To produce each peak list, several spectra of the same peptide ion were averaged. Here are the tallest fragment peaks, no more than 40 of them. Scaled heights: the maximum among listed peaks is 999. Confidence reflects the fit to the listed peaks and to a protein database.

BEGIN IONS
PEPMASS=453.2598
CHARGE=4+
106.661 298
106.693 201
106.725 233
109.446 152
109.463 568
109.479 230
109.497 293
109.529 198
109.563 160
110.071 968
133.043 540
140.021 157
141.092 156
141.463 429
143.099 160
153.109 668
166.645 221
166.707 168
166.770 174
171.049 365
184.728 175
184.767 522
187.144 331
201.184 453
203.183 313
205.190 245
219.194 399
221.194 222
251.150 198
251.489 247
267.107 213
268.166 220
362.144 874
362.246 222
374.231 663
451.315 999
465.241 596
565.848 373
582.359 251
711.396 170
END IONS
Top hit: [iTRAQ8plex]-C[Carbamidomethyl]VATLLHEMK[iTRAQ8plex] (good, 90%)
Matched intensity: 25% | Order taken from the database: V2-H7
Fragment ions: 451.32 = y1, 110.07 = imm(H), 465.24 = b1, 133.04 = imm(C(cam)), 582.36 = y2, 711.40 = y3

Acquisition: Biological source: Arabidopsis thaliana. Tandem mass spectra were obtained by HCD.